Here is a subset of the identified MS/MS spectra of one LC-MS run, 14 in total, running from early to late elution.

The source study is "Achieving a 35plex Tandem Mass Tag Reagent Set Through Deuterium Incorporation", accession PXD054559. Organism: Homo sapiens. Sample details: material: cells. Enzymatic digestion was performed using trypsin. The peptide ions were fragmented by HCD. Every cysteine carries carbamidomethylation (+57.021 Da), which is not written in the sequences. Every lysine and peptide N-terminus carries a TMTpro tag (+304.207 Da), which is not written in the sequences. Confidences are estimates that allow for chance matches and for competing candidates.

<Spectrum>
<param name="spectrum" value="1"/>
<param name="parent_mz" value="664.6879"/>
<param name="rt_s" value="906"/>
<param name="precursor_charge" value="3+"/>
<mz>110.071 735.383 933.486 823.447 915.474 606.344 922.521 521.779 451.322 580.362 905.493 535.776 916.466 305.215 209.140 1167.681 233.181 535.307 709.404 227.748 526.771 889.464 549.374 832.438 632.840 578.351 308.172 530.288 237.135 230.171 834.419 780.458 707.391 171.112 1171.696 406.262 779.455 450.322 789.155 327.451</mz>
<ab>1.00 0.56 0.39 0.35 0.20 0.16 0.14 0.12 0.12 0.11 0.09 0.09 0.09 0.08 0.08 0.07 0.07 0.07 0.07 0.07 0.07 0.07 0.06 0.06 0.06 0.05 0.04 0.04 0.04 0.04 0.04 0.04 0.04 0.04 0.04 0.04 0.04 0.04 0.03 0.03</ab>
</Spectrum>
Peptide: TEAEPTHVNEEK
Certainty: confident
Molecular formula: C73[13C]14H140N18[15N]4O30 | Theoretical neutral mass: 1991.0457 Da | Precursor mass error: -1.9 ppm | Bonds covered: 11 of 11 | Organism: Homo sapiens | Neutral mass: 1991.042 Da
Peaks accounted for: 451.322 y1 +K, 580.362 y2 +E, 709.404 y3 +E, 823.447 y4 +N, 922.521 y5 +V, 530.288 y6(2+) +H, 406.262 b1 +T, 535.307 b2 +E, 606.344 b3 +A, 735.383 b4 +E, 832.438 b5 +P, 933.486 b6 +T, 535.776 b7(2+) +H, 905.493 y5-NH3, 521.779 y6-NH3(2+), 915.474 b6-H2O, 526.771 b7-H2O(2+), 578.351 a3, 707.391 a4, 209.140 int(HV-CO), 237.135 int(HV), 110.071 immonium H, 305.215 intact tag

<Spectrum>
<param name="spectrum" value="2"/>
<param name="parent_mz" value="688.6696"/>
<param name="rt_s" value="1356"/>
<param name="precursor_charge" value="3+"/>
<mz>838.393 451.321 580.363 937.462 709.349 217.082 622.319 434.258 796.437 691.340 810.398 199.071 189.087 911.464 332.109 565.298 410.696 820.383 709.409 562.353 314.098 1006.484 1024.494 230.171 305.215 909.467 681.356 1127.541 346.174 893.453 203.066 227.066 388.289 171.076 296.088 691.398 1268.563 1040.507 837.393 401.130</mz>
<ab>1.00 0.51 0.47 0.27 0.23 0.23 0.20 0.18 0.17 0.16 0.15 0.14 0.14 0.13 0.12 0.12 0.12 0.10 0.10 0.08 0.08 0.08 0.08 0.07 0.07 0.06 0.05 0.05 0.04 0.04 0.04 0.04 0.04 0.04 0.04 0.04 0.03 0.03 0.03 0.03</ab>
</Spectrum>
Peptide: EMGSEVSEDSEEK
Certainty: confident
Molecular formula: C72[13C]14H140N16[15N]4O35S | Theoretical neutral mass: 2062.9862 Da | Precursor mass error: +0.4 ppm | Bonds covered: 12 of 12 | Organism: Homo sapiens | Neutral mass: 2062.987 Da
Peaks accounted for: 451.321 y1 +K, 580.363 y2 +E, 709.409 y3 +E, 796.437 y4 +S, 911.464 y5 +D, 1040.507 y6 +E, 1127.541 y7 +S, 434.258 b1 +E, 565.298 b2 +M, 622.319 b3 +G, 709.349 b4 +S, 838.393 b5 +E, 937.462 b6 +V, 1024.494 b7 +S, 1268.563 b9 +ED, 562.353 y2-H2O, 691.398 y3-H2O, 893.453 y5-H2O, 691.340 b4-H2O, 820.383 b5-H2O, 1006.484 b7-H2O, 681.356 a4, 810.398 a5, 909.467 a6, 189.087 int(SE-CO), 199.071 int(SE-H2O), 203.066 int(DS), 217.082 int(SE), 314.098 int(SED-H2O), 332.109 int(SED), 305.215 intact tag

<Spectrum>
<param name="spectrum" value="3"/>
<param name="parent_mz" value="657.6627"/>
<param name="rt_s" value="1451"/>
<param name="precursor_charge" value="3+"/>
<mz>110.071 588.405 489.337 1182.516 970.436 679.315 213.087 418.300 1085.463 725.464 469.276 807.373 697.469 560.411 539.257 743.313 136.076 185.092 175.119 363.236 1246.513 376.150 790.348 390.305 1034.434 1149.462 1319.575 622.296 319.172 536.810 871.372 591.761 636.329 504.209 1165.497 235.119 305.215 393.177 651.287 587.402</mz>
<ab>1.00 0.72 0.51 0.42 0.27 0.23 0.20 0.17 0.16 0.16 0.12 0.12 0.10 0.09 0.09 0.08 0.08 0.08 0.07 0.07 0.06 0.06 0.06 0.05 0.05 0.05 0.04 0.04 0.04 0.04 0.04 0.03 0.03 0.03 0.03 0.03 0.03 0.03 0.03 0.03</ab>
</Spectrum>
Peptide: IAVHPDYQGM[+15.9949]GYGSR
Certainty: confident
Molecular formula: C80[13C]7H132N22[15N]2O26S | Theoretical neutral mass: 1969.9641 Da | Precursor mass error: +1.1 ppm | Bonds covered: 11 of 14 | Organism: Homo sapiens | Neutral mass: 1969.966 Da
Peaks accounted for: 175.119 y1 +R, 319.172 y3 +GS, 539.257 y5 +GY, 743.313 y7 +GM[+15.9949], 871.372 y8 +Q, 1034.434 y9 +Y, 1149.462 y10 +D, 1246.513 y11 +P, 418.300 b1 +I, 489.337 b2 +A, 588.405 b3 +V, 725.464 b4 +H, 363.236 b4(2+), 469.276 b6(2+) +PD, 622.296 y6-CH4SO, 679.315 y7-CH4SO, 807.373 y8-CH4SO, 970.436 y9-CH4SO, 1085.463 y10-CH4SO, 1182.516 y11-CH4SO, 1319.575 y12-CH4SO, 390.305 a1, 560.411 a3, 697.469 a4, 636.329 parent-CH4SO(3+), 185.092 int(PD-CO), 213.087 int(PD), 235.119 int(HP), 376.150 int(PDY), 504.209 int(PDYQ), 110.071 immonium H, 136.076 immonium Y, 305.215 intact tag

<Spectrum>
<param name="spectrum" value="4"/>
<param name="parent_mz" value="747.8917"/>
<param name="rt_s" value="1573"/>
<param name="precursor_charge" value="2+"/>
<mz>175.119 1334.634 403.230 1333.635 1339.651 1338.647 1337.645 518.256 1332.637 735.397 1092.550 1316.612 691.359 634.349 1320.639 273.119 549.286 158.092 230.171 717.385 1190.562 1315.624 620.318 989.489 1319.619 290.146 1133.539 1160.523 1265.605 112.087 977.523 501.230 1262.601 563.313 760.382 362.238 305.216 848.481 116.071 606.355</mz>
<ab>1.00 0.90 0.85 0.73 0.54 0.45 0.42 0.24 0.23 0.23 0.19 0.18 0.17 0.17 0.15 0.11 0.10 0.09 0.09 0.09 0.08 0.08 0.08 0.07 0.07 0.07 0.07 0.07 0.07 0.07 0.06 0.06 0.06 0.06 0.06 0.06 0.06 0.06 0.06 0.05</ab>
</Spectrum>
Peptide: GGSGATLEDLDR
Certainty: confident
Molecular formula: C55[13C]7H104N16[15N]2O24 | Theoretical neutral mass: 1493.7646 Da | Precursor mass error: +2.8 ppm | Bonds covered: 10 of 11 | Organism: Homo sapiens | Neutral mass: 1493.769 Da
Peaks accounted for: 175.119 y1 +R, 290.146 y2 +D, 403.230 y3 +L, 518.256 y4 +D, 760.382 y6 +LE, 989.489 y9 +GAT, 1133.539 y11 +GS, 362.238 b1 +G, 563.313 b4 +GSG, 634.349 b5 +A, 735.397 b6 +T, 848.481 b7 +L, 977.523 b8 +E, 1092.550 b9 +D, 158.092 y1-NH3, 273.119 y2-NH3, 501.230 y4-NH3, 717.385 b6-H2O, 606.355 a5, 112.087 immonium R-NH3, 305.216 intact tag

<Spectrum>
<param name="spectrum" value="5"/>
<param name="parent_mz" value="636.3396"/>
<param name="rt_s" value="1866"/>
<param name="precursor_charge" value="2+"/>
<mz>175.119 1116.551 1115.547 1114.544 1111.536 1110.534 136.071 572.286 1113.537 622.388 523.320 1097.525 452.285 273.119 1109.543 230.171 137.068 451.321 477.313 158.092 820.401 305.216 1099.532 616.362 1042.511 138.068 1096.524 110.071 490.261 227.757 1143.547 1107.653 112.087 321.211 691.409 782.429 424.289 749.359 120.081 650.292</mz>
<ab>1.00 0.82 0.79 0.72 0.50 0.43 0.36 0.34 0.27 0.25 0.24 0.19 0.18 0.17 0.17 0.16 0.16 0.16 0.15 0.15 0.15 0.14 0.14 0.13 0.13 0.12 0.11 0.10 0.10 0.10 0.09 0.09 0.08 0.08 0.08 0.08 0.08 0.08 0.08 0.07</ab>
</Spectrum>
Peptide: FAVCTVDR
Certainty: confident
Molecular formula: C49[13C]7H91N13[15N]2O16S | Theoretical neutral mass: 1270.6664 Da | Precursor mass error: -1.4 ppm | Bonds covered: 5 of 7 | Organism: Homo sapiens | Neutral mass: 1270.665 Da
Peaks accounted for: 175.119 y1 +R, 490.261 y4 +TVD, 650.292 y5 +C, 749.359 y6 +V, 820.401 y7 +A, 452.285 b1 +F, 523.320 b2 +A, 622.388 b3 +V, 158.092 y1-NH3, 273.119 y2-NH3, 424.289 a1, 112.087 immonium R-NH3, 120.081 immonium F, 305.216 intact tag

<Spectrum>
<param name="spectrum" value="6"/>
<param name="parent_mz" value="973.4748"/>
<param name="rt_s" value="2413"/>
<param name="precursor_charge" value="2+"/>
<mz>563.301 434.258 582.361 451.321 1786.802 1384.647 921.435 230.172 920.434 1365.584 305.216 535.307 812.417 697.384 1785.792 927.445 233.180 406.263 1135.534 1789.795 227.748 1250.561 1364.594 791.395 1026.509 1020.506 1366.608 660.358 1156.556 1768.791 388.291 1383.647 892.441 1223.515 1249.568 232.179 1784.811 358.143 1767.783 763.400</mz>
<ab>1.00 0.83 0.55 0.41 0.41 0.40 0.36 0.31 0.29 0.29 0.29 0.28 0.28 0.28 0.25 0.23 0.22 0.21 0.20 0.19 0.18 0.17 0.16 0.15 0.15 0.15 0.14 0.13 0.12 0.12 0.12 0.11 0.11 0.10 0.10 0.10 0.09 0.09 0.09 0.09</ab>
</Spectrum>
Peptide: EEPMEVDDDMK
Certainty: confident
Molecular formula: C69[13C]14H134N14[15N]4O30S2 | Theoretical neutral mass: 1944.9306 Da | Precursor mass error: +2.3 ppm | Bonds covered: 10 of 10 | Organism: Homo sapiens | Neutral mass: 1944.935 Da
Peaks accounted for: 451.321 y1 +K, 582.361 y2 +M, 697.384 y3 +D, 812.417 y4 +D, 927.445 y5 +D, 1026.509 y6 +V, 1383.647 y9 +PME, 434.258 b1 +E, 563.301 b2 +E, 660.358 b3 +P, 791.395 b4 +M, 920.434 b5 +E, 1249.568 b8 +VDD, 1364.594 b9 +D, 1366.608 y9-NH3, 406.263 a1, 535.307 a2, 763.400 a4, 892.441 a5, 358.143 int(EPM), 305.216 intact tag

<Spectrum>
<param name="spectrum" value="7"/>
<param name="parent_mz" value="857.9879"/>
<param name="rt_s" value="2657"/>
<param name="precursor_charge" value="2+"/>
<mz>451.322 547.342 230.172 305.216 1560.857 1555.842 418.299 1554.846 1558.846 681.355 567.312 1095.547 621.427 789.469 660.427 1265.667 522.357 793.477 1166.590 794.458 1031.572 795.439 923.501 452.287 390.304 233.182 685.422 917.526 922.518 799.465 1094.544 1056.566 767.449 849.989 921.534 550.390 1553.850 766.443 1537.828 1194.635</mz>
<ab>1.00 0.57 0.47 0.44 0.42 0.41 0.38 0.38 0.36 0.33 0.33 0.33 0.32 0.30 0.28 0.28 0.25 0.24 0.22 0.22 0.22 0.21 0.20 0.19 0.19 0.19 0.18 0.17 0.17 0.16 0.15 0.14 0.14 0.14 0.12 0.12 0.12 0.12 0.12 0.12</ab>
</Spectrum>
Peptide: FDNIQGDAVK
Certainty: confident
Molecular formula: C64[13C]14H125N15[15N]4O23 | Theoretical neutral mass: 1713.9547 Da | Precursor mass error: +3.8 ppm | Bonds covered: 8 of 9 | Organism: Homo sapiens | Neutral mass: 1713.961 Da
Peaks accounted for: 451.322 y1 +K, 550.390 y2 +V, 621.427 y3 +A, 793.477 y5 +GD, 921.534 y6 +Q, 452.287 b1 +F, 567.312 b2 +D, 681.355 b3 +N, 1094.544 b7, 305.216 intact tag

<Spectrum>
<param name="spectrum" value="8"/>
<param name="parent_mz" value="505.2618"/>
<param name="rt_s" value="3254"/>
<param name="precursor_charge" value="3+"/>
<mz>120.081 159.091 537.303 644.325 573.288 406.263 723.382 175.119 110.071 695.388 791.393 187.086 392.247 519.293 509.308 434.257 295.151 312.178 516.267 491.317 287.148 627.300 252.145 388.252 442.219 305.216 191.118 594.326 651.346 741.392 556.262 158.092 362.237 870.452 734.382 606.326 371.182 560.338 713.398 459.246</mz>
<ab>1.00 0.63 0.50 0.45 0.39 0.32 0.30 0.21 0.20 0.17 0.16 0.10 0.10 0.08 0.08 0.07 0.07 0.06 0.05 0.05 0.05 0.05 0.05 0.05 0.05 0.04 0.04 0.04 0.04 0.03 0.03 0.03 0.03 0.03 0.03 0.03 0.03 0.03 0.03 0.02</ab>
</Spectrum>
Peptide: TMWFAGGFHR
Certainty: confident
Molecular formula: C65[13C]7H101N17[15N]2O15S | Theoretical neutral mass: 1512.7621 Da | Precursor mass error: +1.0 ppm | Bonds covered: 9 of 9 | Organism: Homo sapiens | Neutral mass: 1512.764 Da
Peaks accounted for: 175.119 y1 +R, 312.178 y2 +H, 459.246 y3 +F, 516.267 y4 +G, 573.288 y5 +G, 287.148 y5(2+), 644.325 y6 +A, 791.393 y7 +F, 406.263 b1 +T, 537.303 b2 +M, 723.382 b3 +W, 870.452 b4 +F, 158.092 y1-NH3, 295.151 y2-NH3, 442.219 y3-NH3, 556.262 y5-NH3, 627.300 y6-NH3, 519.293 b2-H2O, 509.308 a2, 695.388 a3, 110.071 immonium H, 120.081 immonium F, 159.091 immonium W, 305.216 intact tag

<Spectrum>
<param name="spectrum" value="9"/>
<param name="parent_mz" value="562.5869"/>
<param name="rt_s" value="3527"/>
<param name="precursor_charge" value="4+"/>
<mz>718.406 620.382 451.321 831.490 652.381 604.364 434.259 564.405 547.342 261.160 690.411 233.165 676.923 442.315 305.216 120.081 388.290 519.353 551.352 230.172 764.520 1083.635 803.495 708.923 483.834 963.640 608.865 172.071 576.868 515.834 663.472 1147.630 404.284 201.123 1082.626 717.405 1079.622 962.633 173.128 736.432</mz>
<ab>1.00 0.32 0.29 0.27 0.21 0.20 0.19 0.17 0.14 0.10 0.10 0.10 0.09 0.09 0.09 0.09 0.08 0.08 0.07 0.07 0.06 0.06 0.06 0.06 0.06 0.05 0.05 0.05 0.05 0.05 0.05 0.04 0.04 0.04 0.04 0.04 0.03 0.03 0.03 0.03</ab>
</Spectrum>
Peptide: EIGNIISDAM[+15.9949]KK
Certainty: confident
Molecular formula: C80[13C]21H174N18[15N]6O29S | Theoretical neutral mass: 2246.3126 Da | Precursor mass error: +2.6 ppm | Bonds covered: 11 of 11 | Organism: Homo sapiens | Neutral mass: 2246.318 Da
Peaks accounted for: 451.321 y1 +K, 442.315 y2(2+) +K, 515.834 y3(2+) +M[+15.9949], 551.352 y4(2+) +A, 608.865 y5(2+) +D, 652.381 y6(2+) +S, 708.923 y7(2+) +I, 434.259 b1 +E, 547.342 b2 +I, 604.364 b3 +G, 718.406 b4 +N, 831.490 b5 +I, 483.834 y3-CH4SO(2+), 519.353 y4-CH4SO(2+), 576.868 y5-CH4SO(2+), 620.382 y6-CH4SO(2+), 676.923 y7-CH4SO(2+), 690.411 a4, 803.495 a5, 172.071 int(GN), 173.128 int(IS-CO), 201.123 int(IS), 305.216 intact tag

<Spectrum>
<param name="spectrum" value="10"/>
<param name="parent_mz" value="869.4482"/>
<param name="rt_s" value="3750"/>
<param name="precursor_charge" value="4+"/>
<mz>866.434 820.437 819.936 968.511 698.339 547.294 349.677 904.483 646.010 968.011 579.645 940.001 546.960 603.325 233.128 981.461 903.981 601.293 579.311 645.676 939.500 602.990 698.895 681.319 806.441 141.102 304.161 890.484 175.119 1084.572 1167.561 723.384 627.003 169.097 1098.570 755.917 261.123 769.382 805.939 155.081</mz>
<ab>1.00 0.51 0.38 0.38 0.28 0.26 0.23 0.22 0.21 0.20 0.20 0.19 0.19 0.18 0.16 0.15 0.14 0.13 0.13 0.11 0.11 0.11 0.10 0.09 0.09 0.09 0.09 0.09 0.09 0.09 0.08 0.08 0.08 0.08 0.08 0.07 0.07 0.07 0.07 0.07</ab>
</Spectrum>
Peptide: RLEWLQQHGGEPAAGPYLSVDPAPPAEER
Certainty: probable
Molecular formula: C149[13C]7H237N41[15N]2O47 | Theoretical neutral mass: 3473.7653 Da | Precursor mass error: -0.4 ppm | Bonds covered: 13 of 28 | Organism: Homo sapiens | Neutral mass: 3473.764 Da
Peaks accounted for: 175.119 y1 +R, 304.161 y2 +E, 601.293 y5 +PAE, 698.339 y6 +P, 349.677 y6(2+), 769.382 y7 +A, 866.434 y8 +P, 981.461 y9 +D, 1167.561 y11 +SV, 819.936 b11(2+), 546.960 b11(3+), 579.311 b12(3+) +P, 903.981 b13(2+) +A, 602.990 b13(3+), 939.500 b14(2+) +A, 968.011 b15(2+) +G, 645.676 b15(3+), 681.319 y6-NH3, 141.102 int(PA-CO), 155.081 int(GP), 169.097 int(PA), 233.128 int(PY-CO), 261.123 int(PY), 547.294 b11(3+) isotope, 579.645 b12(3+) isotope, 603.325 b13(3+) isotope, 646.010 b15(3+) isotope, 820.437 b11(2+) isotope, 904.483 b13(2+) isotope, 940.001 b14(2+) isotope, 968.511 b15(2+) isotope

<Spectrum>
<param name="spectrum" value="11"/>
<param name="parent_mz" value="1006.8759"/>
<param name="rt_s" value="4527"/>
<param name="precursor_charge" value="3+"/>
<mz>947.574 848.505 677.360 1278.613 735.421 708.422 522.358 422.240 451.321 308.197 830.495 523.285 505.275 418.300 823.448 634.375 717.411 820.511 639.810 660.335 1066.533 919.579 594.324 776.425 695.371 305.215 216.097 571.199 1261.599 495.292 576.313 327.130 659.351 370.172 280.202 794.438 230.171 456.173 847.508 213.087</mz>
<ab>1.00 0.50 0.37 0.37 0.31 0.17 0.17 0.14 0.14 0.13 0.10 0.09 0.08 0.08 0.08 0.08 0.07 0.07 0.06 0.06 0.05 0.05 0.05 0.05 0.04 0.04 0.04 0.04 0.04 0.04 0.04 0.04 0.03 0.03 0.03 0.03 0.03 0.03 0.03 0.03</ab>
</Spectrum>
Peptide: LSETIVPPINTATVPDNEDGEAK
Certainty: confident
Molecular formula: C119[13C]14H218N28[15N]4O46 | Theoretical neutral mass: 3017.6054 Da | Precursor mass error: +0.2 ppm | Bonds covered: 11 of 22 | Organism: Homo sapiens | Neutral mass: 3017.606 Da
Peaks accounted for: 451.321 y1 +K, 522.358 y2 +A, 708.422 y4 +GE, 823.448 y5 +D, 1066.533 y7 +NE, 1278.613 y9 +PD, 639.810 y9(2+), 418.300 b1 +L, 634.375 b3 +SE, 735.421 b4 +T, 848.505 b5 +I, 947.574 b6 +V, 1261.599 y9-NH3, 717.411 b4-H2O, 830.495 b5-H2O, 820.511 a5, 919.579 a6, 213.087 int(PD), 216.097 int(NT), 308.197 int(PPI), 327.130 int(PDN), 422.240 int(PPIN), 456.173 int(PDNE), 523.285 int(PPINT), 571.199 int(PDNED), 594.324 int(PPINTA), 305.215 intact tag

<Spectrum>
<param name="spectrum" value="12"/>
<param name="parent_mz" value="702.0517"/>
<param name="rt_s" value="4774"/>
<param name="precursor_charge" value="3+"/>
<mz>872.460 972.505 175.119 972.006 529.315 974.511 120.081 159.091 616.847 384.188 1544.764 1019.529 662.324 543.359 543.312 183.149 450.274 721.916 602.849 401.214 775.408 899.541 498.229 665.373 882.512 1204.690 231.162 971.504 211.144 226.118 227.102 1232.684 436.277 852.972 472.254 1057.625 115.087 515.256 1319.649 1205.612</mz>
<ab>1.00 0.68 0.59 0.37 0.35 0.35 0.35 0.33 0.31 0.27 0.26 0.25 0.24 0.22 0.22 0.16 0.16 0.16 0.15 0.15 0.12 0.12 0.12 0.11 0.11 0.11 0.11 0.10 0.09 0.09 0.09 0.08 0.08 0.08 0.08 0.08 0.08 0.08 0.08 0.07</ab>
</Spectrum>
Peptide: RVPQNWFPIFNPER
Certainty: confident
Molecular formula: C93[13C]7H147N25[15N]2O23 | Theoretical neutral mass: 2103.1339 Da | Precursor mass error: -0.3 ppm | Bonds covered: 11 of 13 | Organism: Homo sapiens | Neutral mass: 2103.133 Da
Peaks accounted for: 175.119 y1 +R, 401.214 y3 +PE, 515.256 y4 +N, 662.324 y5 +F, 775.408 y6 +I, 872.460 y7 +P, 1019.529 y8 +F, 1205.612 y9 +W, 1319.649 y10 +N, 1544.764 y12 +PQ, 231.162 b1(2+) +R, 899.541 b5, 450.274 b5(2+), 543.312 b6(2+) +W, 1232.684 b7 +F, 616.847 b7(2+), 665.373 b8(2+) +P, 721.916 b9(2+) +I, 384.188 y3-NH3, 498.229 y4-NH3, 543.359 b2-NH3, 882.512 b5-NH3, 1204.690 a7, 183.149 int(PI-CO), 211.144 int(PI), 226.118 int(PQ), 227.102 int(PE), 472.254 int(PIFN), 120.081 immonium F, 159.091 immonium W

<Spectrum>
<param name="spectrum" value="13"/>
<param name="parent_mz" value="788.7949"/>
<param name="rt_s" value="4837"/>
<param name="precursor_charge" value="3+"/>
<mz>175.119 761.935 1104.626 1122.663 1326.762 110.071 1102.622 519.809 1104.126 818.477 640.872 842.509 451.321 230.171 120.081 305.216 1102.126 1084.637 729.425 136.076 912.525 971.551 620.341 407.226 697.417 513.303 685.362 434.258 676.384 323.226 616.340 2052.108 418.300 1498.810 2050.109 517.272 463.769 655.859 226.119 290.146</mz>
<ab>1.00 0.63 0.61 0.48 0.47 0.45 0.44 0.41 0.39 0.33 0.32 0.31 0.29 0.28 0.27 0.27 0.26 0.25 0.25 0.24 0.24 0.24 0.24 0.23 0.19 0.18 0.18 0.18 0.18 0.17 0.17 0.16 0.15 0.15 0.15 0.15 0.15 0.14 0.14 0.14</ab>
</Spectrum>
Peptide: EKGDLELEIIVLNDR
Certainty: confident
Molecular formula: C92[13C]14H180N22[15N]4O33 | Theoretical neutral mass: 2363.3557 Da | Precursor mass error: +3.0 ppm | Bonds covered: 11 of 14 | Organism: Homo sapiens | Neutral mass: 2363.363 Da
Peaks accounted for: 175.119 y1 +R, 290.146 y2 +D, 517.272 y4 +LN, 616.340 y5 +V, 729.425 y6 +I, 842.509 y7 +I, 971.551 y8 +E, 1084.637 y9 +L, 1326.762 y11 +LE, 1498.810 y13 +GD, 434.258 b1 +E, 519.809 b4(2+) +KGD, 640.872 b6(2+) +LE, 697.417 b7(2+) +L, 761.935 b8(2+) +E, 818.477 b9(2+) +I, 305.216 intact tag

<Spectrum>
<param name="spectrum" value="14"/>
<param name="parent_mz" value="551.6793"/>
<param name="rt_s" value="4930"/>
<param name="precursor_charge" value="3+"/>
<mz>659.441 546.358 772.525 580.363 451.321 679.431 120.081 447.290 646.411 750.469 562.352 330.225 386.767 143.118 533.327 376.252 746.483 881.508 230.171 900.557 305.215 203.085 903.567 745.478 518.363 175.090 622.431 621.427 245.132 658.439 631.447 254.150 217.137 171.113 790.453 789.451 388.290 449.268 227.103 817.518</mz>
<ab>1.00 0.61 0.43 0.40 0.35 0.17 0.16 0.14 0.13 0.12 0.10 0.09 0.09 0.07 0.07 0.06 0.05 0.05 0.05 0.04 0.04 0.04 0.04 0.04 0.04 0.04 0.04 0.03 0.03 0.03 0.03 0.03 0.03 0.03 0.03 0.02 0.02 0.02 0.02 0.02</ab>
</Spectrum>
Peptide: AAVIIMAVEK
Certainty: confident
Molecular formula: C63[13C]14H135N13[15N]4O19S | Theoretical neutral mass: 1652.0192 Da | Precursor mass error: -1.9 ppm | Bonds covered: 9 of 9 | Organism: Homo sapiens | Neutral mass: 1652.016 Da
Peaks accounted for: 451.321 y1 +K, 580.363 y2 +E, 679.431 y3 +V, 750.469 y4 +A, 881.508 y5 +M, 376.252 b1 +A, 447.290 b2 +A, 546.358 b3 +V, 659.441 b4 +I, 772.525 b5 +I, 903.567 b6 +M, 562.352 y2-H2O, 518.363 a3, 631.447 a4, 143.118 int(AV-CO), 171.113 int(AV), 175.090 int(MA-CO), 203.085 int(MA), 217.137 int(IM-CO), 245.132 int(IM), 305.215 intact tag